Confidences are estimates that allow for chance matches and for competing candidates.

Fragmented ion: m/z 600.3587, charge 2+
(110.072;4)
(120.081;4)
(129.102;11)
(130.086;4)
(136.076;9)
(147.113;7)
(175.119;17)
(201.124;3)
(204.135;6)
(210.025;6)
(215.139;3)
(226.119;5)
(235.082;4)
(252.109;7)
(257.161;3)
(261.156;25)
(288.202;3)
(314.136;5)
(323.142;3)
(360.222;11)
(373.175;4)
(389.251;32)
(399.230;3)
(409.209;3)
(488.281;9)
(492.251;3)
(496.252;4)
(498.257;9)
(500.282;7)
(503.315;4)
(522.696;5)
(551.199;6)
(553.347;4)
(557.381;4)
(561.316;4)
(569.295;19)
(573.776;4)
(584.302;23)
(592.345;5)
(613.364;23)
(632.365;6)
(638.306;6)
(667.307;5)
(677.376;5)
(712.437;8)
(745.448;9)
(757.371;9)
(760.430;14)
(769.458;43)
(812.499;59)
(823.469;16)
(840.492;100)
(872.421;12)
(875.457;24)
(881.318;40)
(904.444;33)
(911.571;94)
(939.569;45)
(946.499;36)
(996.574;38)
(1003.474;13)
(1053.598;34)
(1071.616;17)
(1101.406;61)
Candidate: RLTELVGAVGGK (confidence 99%)
Precursor mass error: -0.4 ppm
Matched intensity: 52%
Bonds covered: 8 of 11
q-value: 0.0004
Neutral mass: 1198.703 Da
Explained peaks:
(110.072;4) ?
(120.081;4) ?
(129.102;11) y1-H2O
(130.086;4) y1-NH3
(136.076;9) ?
(147.113;7) y1
(175.119;17) ?
(201.124;3) ?
(204.135;6) y2
(210.025;6) ?
(215.139;3) ?
(226.119;5) ?
(235.082;4) ?
(252.109;7) ?
(257.161;3) ?
(261.156;25) y3
(288.202;3) ?
(314.136;5) ?
(323.142;3) ?
(360.222;11) y4
(373.175;4) ?
(389.251;32) ?
(399.230;3) ?
(409.209;3) ?
(488.281;9) y6
(492.251;3) ?
(496.252;4) ?
(498.257;9) ?
(500.282;7) b4
(503.315;4) ?
(522.696;5) ?
(551.199;6) ?
(553.347;4) ?
(557.381;4) ?
(561.316;4) ?
(569.295;19) ?
(573.776;4) ?
(584.302;23) ?
(592.345;5) ?
(613.364;23) b5
(632.365;6) ?
(638.306;6) ?
(667.307;5) ?
(677.376;5) ?
(712.437;8) b6
(745.448;9) ?
(757.371;9) ?
(760.430;14) ?
(769.458;43) b7
(812.499;59) a8
(823.469;16) b8-NH3
(840.492;100) b8
(872.421;12) ?
(875.457;24) ?
(881.318;40) ?
(904.444;33) ?
(911.571;94) a9
(939.569;45) b9
(946.499;36) ?
(996.574;38) b10
(1003.474;13) ?
(1053.598;34) b11
(1071.616;17) ?
(1101.406;61) ?

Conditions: Derived from Polytomella sp. SAG 198.80. The sample: strain: SAG 198.80; material: cells; medium: HBP medium with butyrate (1 gC/L); time: exponential growth phase. Peptides were generated by digestion with trypsin. Mass spectrometer used: Q Exactive HF.